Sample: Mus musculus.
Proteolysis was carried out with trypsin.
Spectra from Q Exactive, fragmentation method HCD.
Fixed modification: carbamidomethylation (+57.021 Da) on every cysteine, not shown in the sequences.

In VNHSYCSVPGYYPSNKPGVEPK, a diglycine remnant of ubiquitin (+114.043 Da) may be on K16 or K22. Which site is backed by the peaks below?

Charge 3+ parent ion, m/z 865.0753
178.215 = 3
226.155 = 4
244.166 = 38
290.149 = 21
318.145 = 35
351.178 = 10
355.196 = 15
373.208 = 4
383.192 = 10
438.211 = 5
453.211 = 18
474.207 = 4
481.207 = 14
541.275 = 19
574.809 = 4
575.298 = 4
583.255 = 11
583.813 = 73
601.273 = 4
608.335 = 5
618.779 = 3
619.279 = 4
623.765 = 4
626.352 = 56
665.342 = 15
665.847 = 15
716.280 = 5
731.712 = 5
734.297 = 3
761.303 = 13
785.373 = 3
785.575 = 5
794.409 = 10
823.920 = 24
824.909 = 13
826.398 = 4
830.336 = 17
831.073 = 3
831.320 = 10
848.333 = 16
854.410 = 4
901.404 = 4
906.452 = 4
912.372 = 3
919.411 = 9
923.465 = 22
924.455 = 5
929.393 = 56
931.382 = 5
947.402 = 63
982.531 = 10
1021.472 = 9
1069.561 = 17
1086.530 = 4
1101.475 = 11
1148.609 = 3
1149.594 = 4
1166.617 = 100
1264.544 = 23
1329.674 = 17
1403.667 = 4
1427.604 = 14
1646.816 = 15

The site is K16, that is, VNHSYCSVPGYYPSNK[GG]PGVEPK. y(2) at 244.166, y(3) at 373.208 and y(6) at 626.352 will fit K16 but will not fit K22.

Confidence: 0.99
Assignments: 244.166: y(2) | 373.208: y(3) | 626.352: y(6) | 982.531: y(8) | 1069.561: y(9) | 1166.617: y(10) | 583.813: y(10)++ | 1329.674: y(11) | 665.342: y(11)++ | 1646.816: y(14) | 823.920: y(14)++ | 351.178: b(3) | 438.211: b(4) | 601.273: b(5) | 761.303: b(6) | 848.333: b(7) | 947.402: b(8) | 474.207: b(8)++ | 1101.475: b(10) | 1264.544: b(11) | 1427.604: b(12) | 226.155: y(2)-H2O | 355.196: y(3)-H2O | 608.335: y(6)-H2O | 1148.609: y(10)-H2O | 1149.594: y(10)-NH3 | 574.809: y(10)-H2O++ | 575.298: y(10)-NH3++ | 929.393: b(8)-H2O | 623.765: b(11)-H2O++ | 919.411: a(8) | 318.145: internal PGY | 383.192: internal PGVE | 481.207: internal PGYY | 541.275: internal PSNK[GG] | 665.847: y(11)++ isotope